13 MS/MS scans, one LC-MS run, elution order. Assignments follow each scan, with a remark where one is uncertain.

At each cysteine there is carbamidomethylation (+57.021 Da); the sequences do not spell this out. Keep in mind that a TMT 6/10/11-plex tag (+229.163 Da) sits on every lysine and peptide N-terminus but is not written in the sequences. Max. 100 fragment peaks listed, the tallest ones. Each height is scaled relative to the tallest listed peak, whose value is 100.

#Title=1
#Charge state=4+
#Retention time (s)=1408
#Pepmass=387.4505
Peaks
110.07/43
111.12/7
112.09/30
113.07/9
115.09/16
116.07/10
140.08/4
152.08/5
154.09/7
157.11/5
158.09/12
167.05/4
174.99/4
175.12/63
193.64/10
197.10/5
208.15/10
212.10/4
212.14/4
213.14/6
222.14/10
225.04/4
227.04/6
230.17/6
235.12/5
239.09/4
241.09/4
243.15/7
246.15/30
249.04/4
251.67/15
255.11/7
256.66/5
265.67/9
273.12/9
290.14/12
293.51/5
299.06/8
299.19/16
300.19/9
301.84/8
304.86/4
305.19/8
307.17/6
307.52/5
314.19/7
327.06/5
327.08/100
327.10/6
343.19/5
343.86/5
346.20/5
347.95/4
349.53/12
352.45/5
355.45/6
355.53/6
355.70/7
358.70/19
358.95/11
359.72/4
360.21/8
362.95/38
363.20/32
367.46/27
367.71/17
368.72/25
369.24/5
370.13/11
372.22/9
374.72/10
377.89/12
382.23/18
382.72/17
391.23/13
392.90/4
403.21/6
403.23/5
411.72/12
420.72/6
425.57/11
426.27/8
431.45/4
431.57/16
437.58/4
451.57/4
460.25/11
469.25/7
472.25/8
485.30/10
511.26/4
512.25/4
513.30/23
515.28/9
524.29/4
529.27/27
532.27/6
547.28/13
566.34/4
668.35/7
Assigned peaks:
110.07 imm. H
112.09 imm. R-NH3
157.11 y1-H2O
158.09 y1-NH3
175.12 y1
193.64 b1^2
230.17 intact tag
256.66 b3-H2O^2
265.67 b3^2
273.12 y2-NH3
290.14 y2
305.19 b4-H2O^2
307.52 b6^3
314.19 b4^2
343.19 y6-H3PO4^2
362.95 prec-H3PO4^4
363.20 prec-H3PO4^4+i
382.72 b5^2
403.23 y3
411.72 y7-H3PO4^2
426.27 b2-NH3
460.25 y8-H3PO4^2
472.25 y4-H3PO4
513.30 b3-NH3
529.27 y5-H3PO4
532.27 y10-H3PO4^2
Peptide call: RGSPHRGS(ph)LDR [0.98]
Formula: C57[13C]4H105N23[15N]O21P | Mass error: +0.0 ppm | Protein: Protein Daple (CCDC88C, Q9P219) | Species: Homo sapiens

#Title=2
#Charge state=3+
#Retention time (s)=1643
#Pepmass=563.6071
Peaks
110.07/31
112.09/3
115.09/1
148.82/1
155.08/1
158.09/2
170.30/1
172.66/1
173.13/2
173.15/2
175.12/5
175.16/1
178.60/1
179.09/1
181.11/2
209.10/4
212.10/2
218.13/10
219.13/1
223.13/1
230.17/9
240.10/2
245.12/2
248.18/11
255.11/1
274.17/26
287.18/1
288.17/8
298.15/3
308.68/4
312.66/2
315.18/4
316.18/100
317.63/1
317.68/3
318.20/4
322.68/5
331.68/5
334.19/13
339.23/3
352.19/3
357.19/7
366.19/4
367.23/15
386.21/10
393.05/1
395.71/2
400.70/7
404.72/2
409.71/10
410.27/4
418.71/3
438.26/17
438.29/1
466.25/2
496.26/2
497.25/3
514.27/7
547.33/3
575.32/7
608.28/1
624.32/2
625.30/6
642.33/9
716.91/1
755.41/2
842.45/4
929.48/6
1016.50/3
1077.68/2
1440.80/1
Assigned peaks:
110.07 imm. H
112.09 imm. R-NH3
158.09 y1-NH3
175.12 y1
230.17 intact tag
288.17 b3^2
315.18 y3-H3PO4
322.68 b4-H2O^2
331.68 b4^2
339.23 a1
366.19 b5-H2O^2
367.23 b1
386.21 y4-H3PO4
409.71 b6-H2O^2
410.27 a2
418.71 b6^2
438.26 b2
466.25 b7-H2O^2
514.27 y5-H3PO4
547.33 a3
575.32 b3
642.33 y6-H3PO4
755.41 y7-H3PO4
842.45 y8-H3PO4
929.48 y9-H3PO4
1016.50 y10-H3PO4
Peptide call: HAHSSSLQQAAS(ph)R [0.90] / HAHSS(ph)SLQQAASR [0.05]
These differ only in where the modification sits.
Formula: C63[13C]4H111N23[15N]O25P | Mass error: +0.0 ppm | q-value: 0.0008 | Protein: Supervillin (SVIL, O95425) | Species: Homo sapiens

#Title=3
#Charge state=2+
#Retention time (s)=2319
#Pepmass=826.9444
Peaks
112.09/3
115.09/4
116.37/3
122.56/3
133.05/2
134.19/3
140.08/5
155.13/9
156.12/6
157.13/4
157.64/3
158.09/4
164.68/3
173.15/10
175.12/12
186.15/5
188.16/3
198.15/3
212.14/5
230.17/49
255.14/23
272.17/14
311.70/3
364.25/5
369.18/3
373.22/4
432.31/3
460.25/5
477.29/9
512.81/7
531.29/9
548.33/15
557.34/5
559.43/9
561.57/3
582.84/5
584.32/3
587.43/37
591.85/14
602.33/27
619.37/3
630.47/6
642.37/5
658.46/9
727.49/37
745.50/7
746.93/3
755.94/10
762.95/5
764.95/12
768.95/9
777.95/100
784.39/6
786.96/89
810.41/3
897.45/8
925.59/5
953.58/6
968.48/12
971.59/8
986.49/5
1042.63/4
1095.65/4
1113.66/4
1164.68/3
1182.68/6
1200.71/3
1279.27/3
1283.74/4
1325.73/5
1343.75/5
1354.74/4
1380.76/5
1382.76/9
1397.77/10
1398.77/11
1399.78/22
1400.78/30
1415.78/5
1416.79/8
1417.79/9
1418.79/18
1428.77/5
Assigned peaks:
112.09 imm. R-NH3
158.09 y1-NH3
175.12 y1
230.17 intact tag
255.14 y2-NH3
272.17 y2
369.18 int PEAA
373.22 y3
460.25 y4
477.29 b5-H3PO4^2
512.81 b6-H3PO4^2
531.29 y5
548.33 b7-H3PO4^2
559.43 a1
584.32 y6-H2O
587.43 b1
591.85 b8-H3PO4^2
602.33 y6
630.47 a2
642.37 b9-H3PO4^2
658.46 b2
727.49 b3-H3PO4
777.95 prec-H3PO4^2
810.41 y8-H2O
897.45 y9-H3PO4
953.58 b5-H3PO4
968.48 y10-H3PO4
1095.65 b7-H3PO4
1182.68 b8-H3PO4
1283.74 b9-H3PO4
Peptide call: KAS(ph)PEAASTPR [0.98]
Formula: C62[13C]8H120N17[15N]2O24P | Mass error: +2.5 ppm | Protein: Protein PML (PML, P29590) | Species: Homo sapiens

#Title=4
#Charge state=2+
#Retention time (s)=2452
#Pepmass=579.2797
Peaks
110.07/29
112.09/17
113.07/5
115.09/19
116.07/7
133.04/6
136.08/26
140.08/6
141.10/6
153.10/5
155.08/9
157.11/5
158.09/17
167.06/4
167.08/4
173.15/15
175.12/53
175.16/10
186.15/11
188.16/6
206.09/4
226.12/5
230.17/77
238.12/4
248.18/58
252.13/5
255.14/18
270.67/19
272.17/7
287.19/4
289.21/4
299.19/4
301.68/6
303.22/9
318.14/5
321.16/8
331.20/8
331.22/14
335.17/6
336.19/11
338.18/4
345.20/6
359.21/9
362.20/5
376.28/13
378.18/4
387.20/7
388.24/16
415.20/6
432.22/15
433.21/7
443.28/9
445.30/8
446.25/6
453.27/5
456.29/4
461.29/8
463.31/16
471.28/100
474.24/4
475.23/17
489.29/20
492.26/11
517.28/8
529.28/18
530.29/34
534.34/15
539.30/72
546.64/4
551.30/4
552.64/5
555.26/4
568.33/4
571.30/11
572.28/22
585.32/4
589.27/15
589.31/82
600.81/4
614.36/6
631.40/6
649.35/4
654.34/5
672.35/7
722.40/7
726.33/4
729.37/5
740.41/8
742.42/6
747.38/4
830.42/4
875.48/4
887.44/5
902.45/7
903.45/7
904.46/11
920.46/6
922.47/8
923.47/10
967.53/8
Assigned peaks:
112.09 imm. R-NH3
136.08 imm. Y
157.11 y1-H2O
158.09 y1-NH3
175.12 y1
230.17 intact tag
238.12 y4-NH3^2
252.13 int PPG
303.22 a1
318.14 int PGY
321.16 y2-NH3
331.22 b1
338.18 y2
378.18 y3-NH3
388.24 b2
415.20 int PPGY
471.28 b3-H3PO4
475.23 y4-NH3
492.26 y4
530.29 prec-H3PO4^2
568.33 b4-H3PO4
572.28 y5-NH3
589.31 y5
672.35 y6-H3PO4
722.40 b6-H3PO4
729.37 y7-H3PO4
Peptide call: TGT(ph)PPGYR [0.99]
Formula: C45[13C]4H78N12[15N]O17P | Mass error: -2.8 ppm | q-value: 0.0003 | Protein: Atrophin-1 (ATN1, P54259) | Species: Homo sapiens

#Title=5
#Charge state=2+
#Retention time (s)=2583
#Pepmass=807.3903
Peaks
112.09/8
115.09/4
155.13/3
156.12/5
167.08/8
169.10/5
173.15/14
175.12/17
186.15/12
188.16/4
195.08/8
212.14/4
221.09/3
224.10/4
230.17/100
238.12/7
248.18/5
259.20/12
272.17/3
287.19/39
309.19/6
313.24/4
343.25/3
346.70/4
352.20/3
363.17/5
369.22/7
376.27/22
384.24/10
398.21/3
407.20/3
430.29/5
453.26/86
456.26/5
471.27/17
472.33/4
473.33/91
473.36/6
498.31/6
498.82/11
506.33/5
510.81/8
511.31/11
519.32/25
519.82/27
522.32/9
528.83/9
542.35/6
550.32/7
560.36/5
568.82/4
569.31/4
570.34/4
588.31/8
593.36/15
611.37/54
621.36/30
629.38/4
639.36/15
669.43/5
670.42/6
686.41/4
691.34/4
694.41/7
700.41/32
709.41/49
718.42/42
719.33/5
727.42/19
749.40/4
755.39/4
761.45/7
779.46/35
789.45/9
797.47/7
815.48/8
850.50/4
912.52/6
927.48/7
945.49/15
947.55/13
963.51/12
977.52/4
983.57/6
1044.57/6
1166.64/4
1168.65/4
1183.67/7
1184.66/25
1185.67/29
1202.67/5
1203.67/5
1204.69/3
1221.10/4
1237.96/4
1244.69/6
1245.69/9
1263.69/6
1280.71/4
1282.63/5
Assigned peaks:
230.17 intact tag
259.20 a1
287.19 b1
376.27 y1
384.24 b2
453.26 b3-H3PO4
473.33 y2
542.35 y3-H2O
550.32 b4-H3PO4
560.36 y3
621.36 b5-H3PO4
629.38 y4-H3PO4
691.34 a5
719.33 b5
789.45 b7-H3PO4
797.47 y6-H3PO4
Peptide call: GPS(ph)PAPAS(ph)SPK [0.65] / GPS(ph)PAPASS(ph)PK [0.35]
These differ only in where the modification sits.
Protein: Splicing factor, arginine/serine-rich 19 (SCAF1, Q9H7N4) | Species: Homo sapiens

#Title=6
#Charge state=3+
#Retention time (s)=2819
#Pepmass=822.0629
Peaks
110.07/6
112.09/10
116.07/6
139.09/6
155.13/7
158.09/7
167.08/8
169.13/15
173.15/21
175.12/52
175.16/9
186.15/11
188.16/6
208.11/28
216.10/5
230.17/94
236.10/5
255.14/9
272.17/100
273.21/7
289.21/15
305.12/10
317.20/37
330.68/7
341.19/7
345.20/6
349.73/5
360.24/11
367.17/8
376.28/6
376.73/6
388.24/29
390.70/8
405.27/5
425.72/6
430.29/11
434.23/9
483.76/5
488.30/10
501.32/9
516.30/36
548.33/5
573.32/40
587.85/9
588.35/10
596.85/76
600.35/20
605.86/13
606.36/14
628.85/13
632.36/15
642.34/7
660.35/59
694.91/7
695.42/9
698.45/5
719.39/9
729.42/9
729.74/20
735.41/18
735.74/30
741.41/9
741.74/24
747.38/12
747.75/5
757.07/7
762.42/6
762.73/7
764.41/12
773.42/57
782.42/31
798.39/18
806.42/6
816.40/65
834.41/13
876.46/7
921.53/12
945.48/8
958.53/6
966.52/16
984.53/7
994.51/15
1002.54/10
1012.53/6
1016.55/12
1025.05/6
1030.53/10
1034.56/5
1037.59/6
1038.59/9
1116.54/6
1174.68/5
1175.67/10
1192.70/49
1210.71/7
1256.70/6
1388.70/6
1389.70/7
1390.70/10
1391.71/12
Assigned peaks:
112.09 imm. R-NH3
158.09 y1-NH3
175.12 y1
230.17 intact tag
255.14 y2-NH3
272.17 y2
289.21 a1
317.20 b1
341.19 y3-H3PO4
349.73 y4-H3PO4^2
360.24 a2
388.24 b2
488.30 a3
516.30 b3
573.32 b4
628.85 y9-H3PO4^2
632.36 a5
642.34 b5-H2O
660.35 b5
698.45 y4-H3PO4
719.39 a6
747.38 b6
816.40 b7-H3PO4
1012.53 b9-H3PO4
1256.70 y9-H3PO4
Peptide call: SAQGSSS(ph)PVPSM(ox)VQKS(ph)PR [0.85] / SAQGSSSPVPS(ph)M(ox)VQKS(ph)PR [0.10]
These differ only in where the modification sits.
Formula: C91[13C]8H170N26[15N]2O38P2S | Mass error: +1.3 ppm | Protein: Nuclear pore complex protein Nup214 (NUP214, P35658) | Species: Homo sapiens

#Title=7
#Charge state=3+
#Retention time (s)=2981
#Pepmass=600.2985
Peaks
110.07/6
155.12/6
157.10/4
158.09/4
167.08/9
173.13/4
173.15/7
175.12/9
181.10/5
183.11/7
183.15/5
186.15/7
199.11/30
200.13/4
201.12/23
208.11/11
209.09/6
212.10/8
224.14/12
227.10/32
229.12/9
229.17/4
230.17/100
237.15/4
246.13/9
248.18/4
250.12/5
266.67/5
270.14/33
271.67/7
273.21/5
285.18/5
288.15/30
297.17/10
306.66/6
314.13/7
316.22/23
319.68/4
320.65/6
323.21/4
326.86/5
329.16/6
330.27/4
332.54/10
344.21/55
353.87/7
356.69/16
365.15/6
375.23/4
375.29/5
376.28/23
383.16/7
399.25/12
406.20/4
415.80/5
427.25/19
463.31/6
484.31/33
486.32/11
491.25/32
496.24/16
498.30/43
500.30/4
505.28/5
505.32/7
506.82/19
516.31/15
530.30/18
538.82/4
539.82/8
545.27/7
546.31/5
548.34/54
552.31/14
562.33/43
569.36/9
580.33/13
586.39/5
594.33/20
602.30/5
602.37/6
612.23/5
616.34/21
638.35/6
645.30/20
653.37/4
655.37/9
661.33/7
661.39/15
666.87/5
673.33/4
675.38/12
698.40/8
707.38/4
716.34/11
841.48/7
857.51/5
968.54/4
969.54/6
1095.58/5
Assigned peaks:
201.12 y2-H3PO4
230.17 intact tag
288.15 y3-H3PO4
316.22 a1
344.21 b1
427.25 b2-CH4SO
491.25 b2
530.30 b5^2
594.33 b6^2
612.23 y5
638.35 b4-CH4SO
707.38 b8^2
Peptide call: NM(ox)PNKQPESS(ph)L [0.80] / NM(ox)PNKQPES(ph)SL [0.20]
These differ only in where the modification sits.
Protein: Proton-coupled zinc antiporter SLC30A1 (SLC30A1, Q9Y6M5) | Species: Homo sapiens

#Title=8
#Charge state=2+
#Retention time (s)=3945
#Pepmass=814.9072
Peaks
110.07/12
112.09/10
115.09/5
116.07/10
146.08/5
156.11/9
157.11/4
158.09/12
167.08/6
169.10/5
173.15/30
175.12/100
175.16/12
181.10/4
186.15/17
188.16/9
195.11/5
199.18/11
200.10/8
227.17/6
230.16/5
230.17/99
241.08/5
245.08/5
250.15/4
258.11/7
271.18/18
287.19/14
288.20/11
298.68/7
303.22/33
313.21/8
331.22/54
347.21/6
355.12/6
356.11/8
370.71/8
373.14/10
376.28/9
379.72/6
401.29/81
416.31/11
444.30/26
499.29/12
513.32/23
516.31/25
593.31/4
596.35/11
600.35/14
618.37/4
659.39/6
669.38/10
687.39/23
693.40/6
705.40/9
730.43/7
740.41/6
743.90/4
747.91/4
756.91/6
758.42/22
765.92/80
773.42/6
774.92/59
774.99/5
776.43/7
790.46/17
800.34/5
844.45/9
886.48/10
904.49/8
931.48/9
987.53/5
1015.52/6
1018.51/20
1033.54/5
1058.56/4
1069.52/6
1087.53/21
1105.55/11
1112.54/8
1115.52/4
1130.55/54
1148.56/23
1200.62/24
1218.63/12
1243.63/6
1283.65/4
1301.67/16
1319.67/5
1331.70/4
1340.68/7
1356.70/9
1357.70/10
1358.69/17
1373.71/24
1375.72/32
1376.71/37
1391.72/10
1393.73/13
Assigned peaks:
112.09 imm. R-NH3
157.11 y1-H2O
158.09 y1-NH3
175.12 y1
199.18 int II-CO
200.10 int AQ
227.17 int II
230.17 intact tag
245.08 int ED
258.11 int QE
271.18 y2-NH3
288.20 y2
303.22 a1
331.22 b1
355.12 int QED-H2O
373.14 int QED
401.29 y3
416.31 a2
444.30 b2
513.32 b3-H3PO4
516.31 y4
600.35 b4-H3PO4
687.39 b5-H3PO4
758.42 b6-H3PO4
765.92 prec-H3PO4^2
773.42 y6
844.45 y7
886.48 b7-H3PO4
931.48 y8
1015.52 b8-H3PO4
1018.51 y9
1087.53 y10-H3PO4
1130.55 b9-H3PO4
1200.62 y11-H3PO4
1243.63 b10-H3PO4
Peptide call: TLS(ph)SSAQEDIIR [0.98]
Formula: C62[13C]4H115N17[15N]O27P | Mass error: -1.4 ppm | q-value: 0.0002 | Protein: SH2 domain-containing protein 4A (SH2D4A, Q9H788) | Species: Homo sapiens

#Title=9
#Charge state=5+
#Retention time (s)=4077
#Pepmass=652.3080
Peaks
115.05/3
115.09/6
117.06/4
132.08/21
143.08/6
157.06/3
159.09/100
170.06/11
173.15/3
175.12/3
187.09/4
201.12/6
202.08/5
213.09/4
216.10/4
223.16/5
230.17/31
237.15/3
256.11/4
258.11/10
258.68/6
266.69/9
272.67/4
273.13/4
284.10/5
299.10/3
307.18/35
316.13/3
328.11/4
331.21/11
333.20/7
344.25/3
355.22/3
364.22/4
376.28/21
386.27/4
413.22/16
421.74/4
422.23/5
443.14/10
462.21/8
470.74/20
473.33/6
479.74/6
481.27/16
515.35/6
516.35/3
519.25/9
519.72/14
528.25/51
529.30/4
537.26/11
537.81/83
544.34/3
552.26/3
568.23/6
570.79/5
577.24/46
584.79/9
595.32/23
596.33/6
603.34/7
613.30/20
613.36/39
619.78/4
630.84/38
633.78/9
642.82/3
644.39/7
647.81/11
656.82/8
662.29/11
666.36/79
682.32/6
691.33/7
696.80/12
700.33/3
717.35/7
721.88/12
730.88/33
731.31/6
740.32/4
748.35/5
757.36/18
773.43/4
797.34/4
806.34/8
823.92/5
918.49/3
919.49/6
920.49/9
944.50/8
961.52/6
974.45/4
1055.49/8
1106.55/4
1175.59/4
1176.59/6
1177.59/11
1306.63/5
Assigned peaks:
115.09 int AA-CO
143.08 int AA
159.09 imm. W
202.08 int SN
213.09 int PD
230.17 intact tag
237.15 b2^2
258.11 int AAD
266.69 y2^2
272.67 b3^2
307.18 b4-H3PO4^2
316.13 int WE
328.11 int PDD
331.21 y3^2
376.28 y1
386.27 b1
413.22 b6-H3PO4^2
443.14 int PDDD
462.21 b6^2
470.74 b7-H3PO4^2
481.27 y6^2
515.35 y2-NH3
516.35 a3
519.72 b7^2
528.25 b8-H3PO4^2
529.30 y7-NH3^2
537.81 y7^2
544.34 b3
568.23 b8-H2O^2
577.24 b8^2
584.79 b9-H3PO4^2
595.32 y8^2
613.30 b10-H3PO4^2
613.36 b4-H3PO4
630.84 y9^2
633.78 b9^2
644.39 y3-NH3
656.82 b11-H3PO4^2
662.29 b10^2
666.36 y10^2
696.80 b11-H2O^2
700.33 b12-H3PO4^2
721.88 y11-H2O^2
730.88 y11^2
740.32 b12-H2O^2
757.36 b13-H3PO4^2
773.43 y4-NH3
797.34 b13-H2O^2
806.34 b13^2
823.92 y12^2
944.50 y6-NH3
961.52 y6
1055.49 b8-H3PO4
Peptide call: RSAS(ph)PDDDLGSSNWEAADLGNEERK [0.99]
Formula: C126[13C]8H212N37[15N]2O53P | Mass error: -0.1 ppm | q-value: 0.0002 | Protein: Small acidic protein (SMAP, O00193) | Species: Homo sapiens

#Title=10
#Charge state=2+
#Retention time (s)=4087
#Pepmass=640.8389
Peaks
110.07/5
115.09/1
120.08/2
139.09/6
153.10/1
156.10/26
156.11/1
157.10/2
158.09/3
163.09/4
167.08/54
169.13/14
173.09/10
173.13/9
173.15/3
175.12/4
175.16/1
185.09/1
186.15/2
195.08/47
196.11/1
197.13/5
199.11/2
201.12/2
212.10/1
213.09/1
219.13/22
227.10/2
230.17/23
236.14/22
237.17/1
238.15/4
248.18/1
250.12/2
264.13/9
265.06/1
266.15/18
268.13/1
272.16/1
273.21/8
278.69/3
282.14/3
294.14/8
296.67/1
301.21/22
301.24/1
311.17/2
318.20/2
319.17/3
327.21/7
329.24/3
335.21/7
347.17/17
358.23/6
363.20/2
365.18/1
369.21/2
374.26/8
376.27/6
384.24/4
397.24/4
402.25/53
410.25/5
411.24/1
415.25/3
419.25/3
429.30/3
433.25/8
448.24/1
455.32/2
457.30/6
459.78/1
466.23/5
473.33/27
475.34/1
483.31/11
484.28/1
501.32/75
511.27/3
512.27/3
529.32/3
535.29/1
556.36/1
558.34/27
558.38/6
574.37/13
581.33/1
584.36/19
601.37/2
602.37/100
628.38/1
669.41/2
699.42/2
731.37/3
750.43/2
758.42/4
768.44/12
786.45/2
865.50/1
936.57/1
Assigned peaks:
230.17 intact tag
358.23 b1
376.27 y1
455.32 y2-H2O
473.33 y2
581.33 b4-H3PO4
584.36 y3-H2O
602.37 y3
699.42 y4
Peptide call: QS(ph)GPEPK [0.95]
Formula: C47[13C]8H92N11[15N]2O19P | Mass error: +4.2 ppm | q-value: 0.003 | Protein: Isoform 3 of Protocadherin alpha-5 (PCDHA5, Q9Y5H7-3) | Species: Homo sapiens

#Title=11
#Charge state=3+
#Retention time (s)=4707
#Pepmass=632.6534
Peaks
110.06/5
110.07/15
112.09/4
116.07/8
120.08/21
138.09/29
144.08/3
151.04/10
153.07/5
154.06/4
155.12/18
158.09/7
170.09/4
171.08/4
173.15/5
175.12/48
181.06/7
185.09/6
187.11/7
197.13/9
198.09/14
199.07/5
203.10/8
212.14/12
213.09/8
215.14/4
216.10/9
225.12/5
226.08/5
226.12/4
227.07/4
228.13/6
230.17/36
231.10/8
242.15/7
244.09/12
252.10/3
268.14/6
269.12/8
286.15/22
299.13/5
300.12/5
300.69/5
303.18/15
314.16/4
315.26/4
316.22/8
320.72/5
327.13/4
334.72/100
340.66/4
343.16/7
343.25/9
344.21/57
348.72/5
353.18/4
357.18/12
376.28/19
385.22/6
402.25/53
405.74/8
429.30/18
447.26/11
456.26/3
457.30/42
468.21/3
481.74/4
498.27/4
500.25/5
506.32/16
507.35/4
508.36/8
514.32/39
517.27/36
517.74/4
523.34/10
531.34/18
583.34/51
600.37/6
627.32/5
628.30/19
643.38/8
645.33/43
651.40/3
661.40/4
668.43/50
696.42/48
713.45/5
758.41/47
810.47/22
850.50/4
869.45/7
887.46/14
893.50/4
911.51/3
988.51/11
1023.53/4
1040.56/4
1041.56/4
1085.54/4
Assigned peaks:
112.09 imm. R-NH3
158.09 y1-NH3
175.12 y1
198.09 int NT-H2O
203.10 int TE-CO
213.09 int TE-H2O
216.10 int NT
228.13 int IN
230.17 intact tag
231.10 int TE
242.15 int LQ
244.09 int QD
286.15 y2-NH3
303.18 y2
314.16 y5-H2O^2
316.22 a1
343.16 int QDV
344.21 b1
357.18 int LQD
385.22 y3-NH3
402.25 y3
429.30 a2
457.30 b2
500.25 y4-NH3
514.32 b3
517.27 y4
583.34 b4-H3PO4
627.32 y5-H2O
628.30 y5-NH3
645.33 y5
696.42 b5-H3PO4
758.41 y6
810.47 b6-H3PO4
869.45 y7-H2O
887.46 y7
911.51 b7-H3PO4
988.51 y8
1040.56 b8-H3PO4
1041.56 b8-H3PO4+i
Peptide call: NLGS(ph)INTELQDVQR [0.99]
Formula: C73[13C]4H132N22[15N]O30P | Mass error: +1.6 ppm | Protein: Vesicle-trafficking protein SEC22b (SEC22B, O75396) | Species: Homo sapiens

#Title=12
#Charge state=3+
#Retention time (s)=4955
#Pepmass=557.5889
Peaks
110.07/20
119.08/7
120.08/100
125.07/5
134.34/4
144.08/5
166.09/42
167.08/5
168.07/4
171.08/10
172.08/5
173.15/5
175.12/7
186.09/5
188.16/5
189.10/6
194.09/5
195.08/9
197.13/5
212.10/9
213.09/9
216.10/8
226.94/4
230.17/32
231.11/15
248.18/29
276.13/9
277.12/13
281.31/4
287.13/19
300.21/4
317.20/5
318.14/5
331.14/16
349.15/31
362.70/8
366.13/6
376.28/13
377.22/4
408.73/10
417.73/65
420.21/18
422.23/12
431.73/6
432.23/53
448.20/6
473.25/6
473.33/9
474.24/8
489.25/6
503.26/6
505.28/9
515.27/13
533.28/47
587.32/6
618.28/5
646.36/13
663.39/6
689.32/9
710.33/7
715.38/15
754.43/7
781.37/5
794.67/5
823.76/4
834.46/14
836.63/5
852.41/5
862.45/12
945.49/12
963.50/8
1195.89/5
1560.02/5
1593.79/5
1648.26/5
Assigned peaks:
120.08 imm. F
166.09 y1
230.17 intact tag
276.13 y2-H2O
277.12 y2-NH3
317.20 b1
432.23 b2
505.28 a3
515.27 b3-H2O
533.28 b3
646.36 b4
715.38 b5-H3PO4
862.45 b6-H3PO4
963.50 b7-H3PO4
Peptide call: SDTIS(ph)FTQTSQF [0.90]
Formula: C67[13C]4H109N15[15N]O28P | Mass error: +0.6 ppm | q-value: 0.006 | Protein: Excitatory amino acid transporter 3 (SLC1A1, P43005) | Species: Homo sapiens

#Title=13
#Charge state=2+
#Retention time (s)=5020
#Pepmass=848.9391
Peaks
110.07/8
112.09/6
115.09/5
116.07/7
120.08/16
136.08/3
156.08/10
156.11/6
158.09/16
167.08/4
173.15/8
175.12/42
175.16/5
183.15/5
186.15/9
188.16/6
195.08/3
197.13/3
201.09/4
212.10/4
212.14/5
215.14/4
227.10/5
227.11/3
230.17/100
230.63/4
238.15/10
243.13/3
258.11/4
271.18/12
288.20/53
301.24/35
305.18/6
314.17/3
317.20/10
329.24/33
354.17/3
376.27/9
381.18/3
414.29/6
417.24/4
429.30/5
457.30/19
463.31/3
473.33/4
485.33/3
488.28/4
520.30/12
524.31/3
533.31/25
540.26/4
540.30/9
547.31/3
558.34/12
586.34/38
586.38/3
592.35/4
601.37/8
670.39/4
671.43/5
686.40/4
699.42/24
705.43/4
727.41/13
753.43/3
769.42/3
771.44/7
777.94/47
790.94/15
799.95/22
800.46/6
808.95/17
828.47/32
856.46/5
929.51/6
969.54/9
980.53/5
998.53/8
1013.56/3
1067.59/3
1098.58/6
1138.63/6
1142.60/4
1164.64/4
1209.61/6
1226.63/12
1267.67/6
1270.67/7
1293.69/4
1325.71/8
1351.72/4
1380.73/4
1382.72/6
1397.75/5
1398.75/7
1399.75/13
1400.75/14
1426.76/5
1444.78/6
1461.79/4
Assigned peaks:
112.09 imm. R-NH3
158.09 y1-NH3
175.12 y1
230.17 intact tag
271.18 y2-NH3
288.20 y2
301.24 a1
314.17 int LAE
329.24 b1
417.24 y3
429.30 a2
457.30 b2
488.28 y4
558.34 a3
586.34 b3
601.37 y5
670.39 y6-H3PO4
671.43 a4
699.42 b4
771.44 y7-H3PO4
799.95 prec-H3PO4^2
828.47 b5
929.51 b6
998.53 b7-H3PO4
1013.56 y9-H3PO4
1142.60 y10-H3PO4
1270.67 y11-H3PO4
Peptide call: VQELETS(ph)LAELR [0.98]
Formula: C67[13C]4H123N17[15N]O27P | Mass error: -0.6 ppm | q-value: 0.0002 | Protein: Golgin subfamily A member 2 (GOLGA2, Q08379) | Species: Homo sapiens

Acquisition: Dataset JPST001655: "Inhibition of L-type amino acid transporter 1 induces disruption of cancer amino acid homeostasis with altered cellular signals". The analysed material came from Homo sapiens. Sample conditions: material: biliary tract cancer cells; strain: KKU-100; time: 15 min; extract: Fe(III)-IMAC phosphopeptide enrichment. The protease here was trypsin. Instrument: Q Exactive.